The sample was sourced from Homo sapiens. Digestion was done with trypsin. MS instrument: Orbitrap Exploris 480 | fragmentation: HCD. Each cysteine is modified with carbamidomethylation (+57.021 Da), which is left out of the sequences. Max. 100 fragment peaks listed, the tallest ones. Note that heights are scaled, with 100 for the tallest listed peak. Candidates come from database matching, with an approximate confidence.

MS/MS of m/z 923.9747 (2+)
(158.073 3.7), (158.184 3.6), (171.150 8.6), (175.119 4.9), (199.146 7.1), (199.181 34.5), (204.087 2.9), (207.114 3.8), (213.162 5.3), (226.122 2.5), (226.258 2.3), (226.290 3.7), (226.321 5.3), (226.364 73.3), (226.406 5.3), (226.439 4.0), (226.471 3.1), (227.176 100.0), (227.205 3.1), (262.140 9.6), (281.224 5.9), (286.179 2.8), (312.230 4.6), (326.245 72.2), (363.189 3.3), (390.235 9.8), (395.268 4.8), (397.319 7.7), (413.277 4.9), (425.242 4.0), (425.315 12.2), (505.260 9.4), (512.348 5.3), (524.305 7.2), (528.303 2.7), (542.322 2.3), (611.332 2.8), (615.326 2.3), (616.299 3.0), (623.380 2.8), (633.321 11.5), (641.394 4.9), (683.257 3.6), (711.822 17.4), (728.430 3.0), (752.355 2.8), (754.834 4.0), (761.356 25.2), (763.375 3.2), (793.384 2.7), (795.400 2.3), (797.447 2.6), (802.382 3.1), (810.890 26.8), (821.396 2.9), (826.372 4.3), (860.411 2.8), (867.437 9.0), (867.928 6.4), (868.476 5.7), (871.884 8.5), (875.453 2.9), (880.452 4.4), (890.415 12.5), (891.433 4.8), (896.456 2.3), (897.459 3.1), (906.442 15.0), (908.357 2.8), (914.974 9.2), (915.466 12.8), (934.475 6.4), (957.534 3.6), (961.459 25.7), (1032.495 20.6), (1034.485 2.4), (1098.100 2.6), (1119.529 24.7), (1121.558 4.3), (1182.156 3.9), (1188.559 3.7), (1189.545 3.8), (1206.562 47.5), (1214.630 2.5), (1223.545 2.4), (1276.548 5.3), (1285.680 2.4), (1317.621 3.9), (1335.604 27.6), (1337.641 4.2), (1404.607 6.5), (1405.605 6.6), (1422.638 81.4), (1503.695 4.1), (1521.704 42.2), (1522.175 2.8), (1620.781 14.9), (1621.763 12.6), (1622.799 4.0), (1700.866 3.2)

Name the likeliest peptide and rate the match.
LLVVSESSAAQEQDKDK, firm

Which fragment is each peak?
171.15 (VV-CO internal) | 199.15 (VV internal) | 199.18 (a2) | 213.16 (LV internal) | 227.18 (b2) | 262.14 (y2) | 286.18 (VVS internal) | 312.23 (LVV internal) | 326.25 (b3) | 390.24 (y3) | 397.32 (a4) | 425.32 (b4) | 505.26 (y4) | 512.35 (b5) | 616.30 (y5-NH3) | 623.38 (b6-H2O) | 633.32 (y5) | 711.82 (y13^2) | 752.36 (y14-H2O^2) | 761.36 (y14^2) | 797.45 (b8-H2O) | 802.38 (y15-NH3^2) | 810.89 (y15^2) | 867.44 (y16^2) | 868.48 (b9-H2O) | 890.42 (y7) | 914.97 (parent-H2O^2) | 915.47 (parent-NH3^2) | 957.53 (b10) | 961.46 (y8) | 1032.50 (y9) | 1119.53 (y10) | 1188.56 (y11-H2O) | 1189.55 (y11-NH3) | 1206.56 (y11) | 1214.63 (b12) | 1335.60 (y12) | 1405.61 (y13-NH3) | 1422.64 (y13) | 1503.70 (y14-H2O) | 1521.70 (y14) | 1620.78 (y15)